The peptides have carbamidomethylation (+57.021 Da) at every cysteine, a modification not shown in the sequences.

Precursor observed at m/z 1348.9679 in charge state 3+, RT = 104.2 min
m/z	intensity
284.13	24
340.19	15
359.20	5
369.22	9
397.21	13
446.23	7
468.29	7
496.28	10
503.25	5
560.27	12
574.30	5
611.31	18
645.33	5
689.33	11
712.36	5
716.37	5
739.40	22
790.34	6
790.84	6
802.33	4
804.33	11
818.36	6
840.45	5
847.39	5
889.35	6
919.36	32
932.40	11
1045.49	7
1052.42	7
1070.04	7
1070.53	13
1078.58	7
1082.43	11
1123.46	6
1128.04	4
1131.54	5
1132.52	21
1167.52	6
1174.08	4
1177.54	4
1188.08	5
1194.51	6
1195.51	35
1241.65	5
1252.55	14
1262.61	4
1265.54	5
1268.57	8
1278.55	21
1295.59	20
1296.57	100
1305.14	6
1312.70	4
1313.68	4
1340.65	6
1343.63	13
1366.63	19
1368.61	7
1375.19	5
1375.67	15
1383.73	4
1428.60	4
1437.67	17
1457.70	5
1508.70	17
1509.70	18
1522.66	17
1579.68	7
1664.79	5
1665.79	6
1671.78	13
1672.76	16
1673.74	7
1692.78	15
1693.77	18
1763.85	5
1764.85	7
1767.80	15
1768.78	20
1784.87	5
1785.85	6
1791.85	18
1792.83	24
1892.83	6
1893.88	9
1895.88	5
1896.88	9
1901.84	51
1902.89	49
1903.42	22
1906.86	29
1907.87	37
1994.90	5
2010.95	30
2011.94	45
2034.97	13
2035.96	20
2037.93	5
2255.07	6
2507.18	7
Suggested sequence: MSGEQRDDYLTPEGLVDKPELYAAAYSLNEENSDPK
Reliability: almost certain
PTMs: none
Calculated monoisotopic mass: 4043.8582 Da
Error: +5.8 ppm
Matched intensity: 61%
Measured neutral mass: 4043.882 Da
Labelled peaks:
284.13 → internal-PEG
340.19 → internal-PEL
359.20 → y3
397.21 → internal-PEGL
446.23 → y4
468.29 → internal-KPEL
496.28 → internal-PEGLV
503.25 → internal-PELY
560.27 → y5
574.30 → internal-PELYA
611.31 → internal-PEGLVD
645.33 → internal-PELYAA
790.34 → b14++
790.84 → b14++ iso1
804.33 → b7
818.36 → y7
919.36 → b8
932.40 → y8
1045.49 → y9
1082.43 → b9
1132.52 → y10
1167.52 → a10
1195.51 → b10
1268.57 → a11
1278.55 → b11-H2O
1295.59 → y11
1296.57 → b11
1366.63 → y12
1375.19 → y25++
1375.67 → b25++
1437.67 → y13
1508.70 → y14
1509.70 → y14 iso1
1522.66 → b13
1579.68 → b14
1671.78 → y15
1692.78 → b15
1763.85 → a16
1764.85 → a16 iso1
1791.85 → b16
1895.88 → y17-H2O
1896.88 → y17-NH3
1906.86 → b17
1907.87 → b17 iso1
2010.95 → y18
2011.94 → y18 iso1
2034.97 → b18
2035.96 → b18 iso1

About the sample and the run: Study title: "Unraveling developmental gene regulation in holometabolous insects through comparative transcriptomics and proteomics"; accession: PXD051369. Taxon: Bombyx mori. Experimental condition: material: whole animal; time: egg, freshly laid (white); stage: egg. Proteins were digested with trypsin. Data were collected with HCD fragmentation on Orbitrap Exploris 480.